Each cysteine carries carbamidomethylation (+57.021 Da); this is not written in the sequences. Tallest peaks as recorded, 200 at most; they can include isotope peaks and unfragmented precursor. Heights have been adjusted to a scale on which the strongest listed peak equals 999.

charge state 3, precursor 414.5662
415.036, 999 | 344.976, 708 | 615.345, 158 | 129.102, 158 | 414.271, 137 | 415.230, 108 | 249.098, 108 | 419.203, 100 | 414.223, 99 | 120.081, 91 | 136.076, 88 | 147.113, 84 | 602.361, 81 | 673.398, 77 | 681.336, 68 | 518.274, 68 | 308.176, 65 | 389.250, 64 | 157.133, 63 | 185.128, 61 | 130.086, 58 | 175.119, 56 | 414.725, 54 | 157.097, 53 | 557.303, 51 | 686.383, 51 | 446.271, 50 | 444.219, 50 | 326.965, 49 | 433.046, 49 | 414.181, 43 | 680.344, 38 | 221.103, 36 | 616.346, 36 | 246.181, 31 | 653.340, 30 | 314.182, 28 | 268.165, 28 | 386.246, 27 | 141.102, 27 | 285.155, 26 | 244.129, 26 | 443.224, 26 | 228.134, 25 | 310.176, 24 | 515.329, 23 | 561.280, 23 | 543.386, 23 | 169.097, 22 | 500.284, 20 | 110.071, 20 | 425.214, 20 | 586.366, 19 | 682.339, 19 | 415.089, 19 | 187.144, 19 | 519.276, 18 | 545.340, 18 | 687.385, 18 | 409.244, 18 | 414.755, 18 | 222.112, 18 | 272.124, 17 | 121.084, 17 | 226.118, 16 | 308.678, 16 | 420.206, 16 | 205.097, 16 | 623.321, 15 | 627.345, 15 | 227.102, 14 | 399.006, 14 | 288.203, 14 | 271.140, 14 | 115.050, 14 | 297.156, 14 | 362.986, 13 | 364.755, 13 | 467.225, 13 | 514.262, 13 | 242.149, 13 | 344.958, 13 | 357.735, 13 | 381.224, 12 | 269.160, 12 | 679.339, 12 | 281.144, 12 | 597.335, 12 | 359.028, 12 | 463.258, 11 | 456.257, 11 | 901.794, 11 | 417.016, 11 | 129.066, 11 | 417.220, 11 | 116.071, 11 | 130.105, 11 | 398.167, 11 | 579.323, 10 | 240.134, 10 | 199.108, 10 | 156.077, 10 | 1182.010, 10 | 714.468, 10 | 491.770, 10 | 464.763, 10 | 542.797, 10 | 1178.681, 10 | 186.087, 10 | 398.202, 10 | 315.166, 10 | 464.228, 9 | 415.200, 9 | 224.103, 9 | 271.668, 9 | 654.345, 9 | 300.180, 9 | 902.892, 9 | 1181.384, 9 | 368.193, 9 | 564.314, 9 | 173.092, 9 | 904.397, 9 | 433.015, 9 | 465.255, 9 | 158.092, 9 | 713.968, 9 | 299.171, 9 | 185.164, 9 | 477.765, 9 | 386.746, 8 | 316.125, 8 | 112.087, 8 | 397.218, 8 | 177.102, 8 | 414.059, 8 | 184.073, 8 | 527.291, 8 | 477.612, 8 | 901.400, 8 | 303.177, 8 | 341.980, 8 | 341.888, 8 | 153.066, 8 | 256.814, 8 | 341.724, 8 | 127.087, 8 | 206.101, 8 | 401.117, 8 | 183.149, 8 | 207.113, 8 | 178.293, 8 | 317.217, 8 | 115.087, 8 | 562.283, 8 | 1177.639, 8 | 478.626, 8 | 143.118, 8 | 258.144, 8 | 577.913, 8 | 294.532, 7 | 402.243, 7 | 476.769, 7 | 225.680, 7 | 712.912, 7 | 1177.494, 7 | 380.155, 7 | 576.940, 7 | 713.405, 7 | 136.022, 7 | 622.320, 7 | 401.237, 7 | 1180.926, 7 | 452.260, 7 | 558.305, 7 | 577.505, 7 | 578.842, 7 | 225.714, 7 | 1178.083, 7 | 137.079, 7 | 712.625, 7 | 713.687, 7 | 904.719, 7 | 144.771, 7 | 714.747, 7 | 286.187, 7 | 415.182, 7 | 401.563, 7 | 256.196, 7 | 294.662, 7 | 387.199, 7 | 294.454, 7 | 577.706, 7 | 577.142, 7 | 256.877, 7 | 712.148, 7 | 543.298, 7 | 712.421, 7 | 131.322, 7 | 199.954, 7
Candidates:
#1 LAEK(gg)APETIR (very strong, 99%)
Monoisotopic mass: 1240.6775 Da | Precursor error: -0.6 ppm | Intensity explained: 12% | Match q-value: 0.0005 | Protein match: Sphingosine kinase, involved in sphingolipid metabolism (A0A0F7SIP0) | Protein positions: 110-119 | Protein's organism: Phaffia rhodozyma | Order not shown by the fragments: L1-A2, P6-E7
Fragment annotation:
y1+ 175.119
y2+ 288.203
y3+ 389.250
y5+ 615.345
y5++ 308.176
y6+ 686.383
y7++ 464.763
y7+++ 310.176
b2+ 185.128
b5+ 627.345
y1-NH3+ 158.092
y4-H2O+ 500.284
y5-H2O+ 597.335
y5-H2O++ 299.171
a2+ 157.133
imm(R-NH3) 112.087
y5++ M+1 308.678
y5+ M+1 616.346
y6+ M+1 687.385

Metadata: This sample is of Phaffia rhodozyma origin. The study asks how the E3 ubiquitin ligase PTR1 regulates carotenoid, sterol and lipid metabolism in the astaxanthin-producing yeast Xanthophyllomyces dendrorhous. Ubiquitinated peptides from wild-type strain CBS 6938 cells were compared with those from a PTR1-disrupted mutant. Sample conditions: strain: CBS 6938; material: cells; time: 12 h culture; extract: K-ε-GG ubiquitin remnant peptide enrichment. The proteins were cleaved with trypsin. Precursors were fragmented using HCD; instrument: Q Exactive HF-X.